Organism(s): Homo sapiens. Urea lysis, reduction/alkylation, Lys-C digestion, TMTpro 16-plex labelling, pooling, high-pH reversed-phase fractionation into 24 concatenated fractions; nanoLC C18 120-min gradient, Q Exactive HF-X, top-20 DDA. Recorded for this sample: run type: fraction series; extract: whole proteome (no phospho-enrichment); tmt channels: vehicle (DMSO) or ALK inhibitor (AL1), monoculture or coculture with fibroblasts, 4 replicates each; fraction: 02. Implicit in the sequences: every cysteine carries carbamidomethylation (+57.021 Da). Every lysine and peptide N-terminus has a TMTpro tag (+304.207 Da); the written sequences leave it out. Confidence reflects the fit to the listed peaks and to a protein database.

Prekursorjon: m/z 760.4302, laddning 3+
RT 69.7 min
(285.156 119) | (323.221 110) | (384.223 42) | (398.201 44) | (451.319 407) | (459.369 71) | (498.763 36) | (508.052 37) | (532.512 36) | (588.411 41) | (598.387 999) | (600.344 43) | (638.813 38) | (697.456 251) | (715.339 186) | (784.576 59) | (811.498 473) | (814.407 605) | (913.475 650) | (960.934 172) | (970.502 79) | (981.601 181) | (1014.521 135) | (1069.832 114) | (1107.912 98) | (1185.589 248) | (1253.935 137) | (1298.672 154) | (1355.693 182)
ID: CSYVVTNGLGINVFK (confident)
Error: +2.1 ppm | Share of listed intensity explained: 81% | Bond coverage: 11 of 14 | Protein's organism: Homo sapiens | Order not fixed by the main ion series: C1-Y3, N7-G8
Labelled peaks: NGL internal = 285.16; GINV internal = 384.22; y1 = 451.32; y2 = 598.39; y3 = 697.46; b3 = 715.34; y4 = 811.50; b4 = 814.41; b5 = 913.48; y6 = 981.60; b6 = 1014.52; b8 = 1185.59; b9 = 1298.67; b10 = 1355.69